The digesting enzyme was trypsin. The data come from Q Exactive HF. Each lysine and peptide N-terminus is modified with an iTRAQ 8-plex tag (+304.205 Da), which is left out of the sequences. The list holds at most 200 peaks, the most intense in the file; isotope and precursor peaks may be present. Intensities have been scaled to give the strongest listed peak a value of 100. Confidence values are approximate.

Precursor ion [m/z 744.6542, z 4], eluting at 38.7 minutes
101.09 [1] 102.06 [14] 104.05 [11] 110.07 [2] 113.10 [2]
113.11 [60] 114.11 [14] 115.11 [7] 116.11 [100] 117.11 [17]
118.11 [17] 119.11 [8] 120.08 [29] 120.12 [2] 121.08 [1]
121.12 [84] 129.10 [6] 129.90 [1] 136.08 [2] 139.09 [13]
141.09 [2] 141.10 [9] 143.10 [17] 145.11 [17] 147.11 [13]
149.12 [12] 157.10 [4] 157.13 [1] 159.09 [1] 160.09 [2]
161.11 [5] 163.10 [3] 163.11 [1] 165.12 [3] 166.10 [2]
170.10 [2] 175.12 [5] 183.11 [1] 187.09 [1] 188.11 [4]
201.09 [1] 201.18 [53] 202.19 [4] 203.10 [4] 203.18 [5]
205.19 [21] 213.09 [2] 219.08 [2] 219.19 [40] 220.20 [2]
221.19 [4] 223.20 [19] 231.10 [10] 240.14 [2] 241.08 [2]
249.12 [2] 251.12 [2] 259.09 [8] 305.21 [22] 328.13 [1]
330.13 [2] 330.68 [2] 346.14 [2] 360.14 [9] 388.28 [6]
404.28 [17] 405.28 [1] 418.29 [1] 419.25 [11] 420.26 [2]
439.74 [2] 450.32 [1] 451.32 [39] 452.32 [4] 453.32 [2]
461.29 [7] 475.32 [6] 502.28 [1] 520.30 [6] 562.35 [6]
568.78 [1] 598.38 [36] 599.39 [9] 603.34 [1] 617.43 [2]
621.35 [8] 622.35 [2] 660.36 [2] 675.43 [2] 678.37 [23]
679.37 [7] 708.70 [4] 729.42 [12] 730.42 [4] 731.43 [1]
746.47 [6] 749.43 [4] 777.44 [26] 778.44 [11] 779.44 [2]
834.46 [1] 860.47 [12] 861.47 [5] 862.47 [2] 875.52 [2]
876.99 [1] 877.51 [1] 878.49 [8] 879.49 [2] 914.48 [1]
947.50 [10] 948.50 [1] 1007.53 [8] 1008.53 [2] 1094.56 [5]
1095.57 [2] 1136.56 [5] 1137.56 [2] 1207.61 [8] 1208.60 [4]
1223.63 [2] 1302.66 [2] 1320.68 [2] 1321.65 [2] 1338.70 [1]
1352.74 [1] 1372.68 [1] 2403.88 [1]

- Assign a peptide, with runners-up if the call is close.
    NTTGVTEEALKEFSMMFK (prob. 0.99)

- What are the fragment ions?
  y1 451.32; y2 598.38; y3 729.42; y4 860.47; y5 947.50; y6 1094.56; y7 1223.63; b1 419.25; b2 520.30; b3 621.35; b4 678.37; b5 777.44; b6 878.49; b7 1007.53; b8 1136.56; b9 1207.61; b10 1320.68; b11^2 876.99; b2-H2O 502.28; b3-H2O 603.34; b4-H2O 660.36; b10-H2O 1302.66; internal EEA 330.13; internal TEE 360.14; internal ALK 617.43; internal LKE 675.43; internal EALK 746.47; imm E 102.06; imm M 104.05; intact tag 305.21; reporter ion 113.11; reporter ion 114.11; reporter ion 115.11; reporter ion 116.11; reporter ion 117.11; reporter ion 118.11; reporter ion 119.11; reporter ion 120.12; reporter ion 121.12; b1 iso1 420.26; y1 iso1 452.32; y1 iso2 453.32; y2 iso1 599.39; b3 iso1 622.35; b4 iso1 679.37; y3 iso1 730.42; y3 iso2 731.43; b5 iso1 778.44; b5 iso2 779.44; b6 iso1 879.49; y5 iso1 948.50; b7 iso1 1008.53; y6 iso1 1095.57; b8 iso1 1137.56

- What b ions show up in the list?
  b1, b2, b3, b4, b5, b6, b7, b8, b9, b10 and b11.

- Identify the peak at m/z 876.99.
  m/z 876.99 represents b11^2, namely the first 11 residues (NTTGVTEEALK), charge 2+.